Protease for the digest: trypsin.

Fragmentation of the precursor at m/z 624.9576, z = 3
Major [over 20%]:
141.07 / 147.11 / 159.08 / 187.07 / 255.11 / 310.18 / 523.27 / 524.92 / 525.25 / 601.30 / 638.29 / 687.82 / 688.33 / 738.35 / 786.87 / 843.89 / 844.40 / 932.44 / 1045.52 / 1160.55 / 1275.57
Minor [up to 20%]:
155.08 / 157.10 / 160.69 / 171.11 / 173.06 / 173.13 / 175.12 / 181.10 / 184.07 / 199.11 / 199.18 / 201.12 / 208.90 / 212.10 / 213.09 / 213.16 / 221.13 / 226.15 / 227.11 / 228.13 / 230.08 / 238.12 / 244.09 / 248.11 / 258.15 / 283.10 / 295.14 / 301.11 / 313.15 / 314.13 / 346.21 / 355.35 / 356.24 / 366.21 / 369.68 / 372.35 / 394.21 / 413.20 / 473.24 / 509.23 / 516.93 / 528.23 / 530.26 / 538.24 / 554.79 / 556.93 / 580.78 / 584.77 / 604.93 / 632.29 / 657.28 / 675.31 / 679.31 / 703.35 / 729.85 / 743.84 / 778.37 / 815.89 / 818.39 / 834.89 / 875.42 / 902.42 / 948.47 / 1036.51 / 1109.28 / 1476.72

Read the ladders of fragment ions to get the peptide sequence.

Precursor at m/z 624.9576 and 3+, hence neutral mass 1871.851 Da.

Starting from water plus a proton (19.018), the y series reads from the C-terminus:
y1 147.11: +128.09 = K
y2 310.18: +163.07 = Y
y3 473.24: +163.06 = Y
y4 530.26: +57.02 = G
y5 601.30: +71.04 = A
y6 738.35: +137.05 = H
y7 875.42: +137.07 = H
y8 932.44: +57.02 = G
y9 1045.52: +113.08 = L/I
y10 1160.55: +115.03 = D
y11 1275.57: +115.02 = D
Mass difference, last y ion to MH+: 597.29 = a gap, left open

The b series is read from the N-terminus and starts from a proton (1.007):
b? 187.07: +186.06 = perhaps W, or A + D, or E + G (order unknown)
b? 244.09: +57.02 = G
b? 301.11: +57.02 = G

Joining the ladders at b 301.11 and y 1275.57: 297.19 = a gap, left open

So far the sequence reads <186.06>GG<297.19>DDLGHHAGYYK, with masses in place of the unread parts. L = Leu or Ile.

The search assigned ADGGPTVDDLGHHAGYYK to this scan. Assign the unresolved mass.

The gap of 186.06 is AD, calculated 186.064.
The gap of 297.19 is PTV, calculated 297.169.
Total: 1871.844 Da calculated, 1871.851 Da from the precursor.

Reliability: secure
Fragment matches: 147.11: y1 | 310.18: y2 | 473.24: y3 | 530.26: y4 | 601.30: y5 | 738.35: y6 | 369.68: y6++ | 875.42: y7 | 932.44: y8 | 1045.52: y9 | 523.27: y9++ | 1160.55: y10 | 580.78: y10++ | 1275.57: y11 | 638.29: y11++ | 687.82: y12++ | 786.87: y14++ | 843.89: y16++ | 187.07: b2 | 244.09: b3 | 301.11: b4 | 679.31: y12-NH3++ | 778.37: y14-NH3++ | 834.89: y16-H2O++ | 283.10: b4-H2O | 159.08: a2 | 155.08: GP internal | 171.11: LG internal | 173.06: DG internal | 173.13: TV-CO internal | 181.10: PT-H2O internal | 199.11: PT internal | 201.12: TV internal | 230.08: DGG internal | 313.15: GGPT internal | 413.20: PTVD internal | 528.23: PTVDD internal | 688.33: y12++ iso1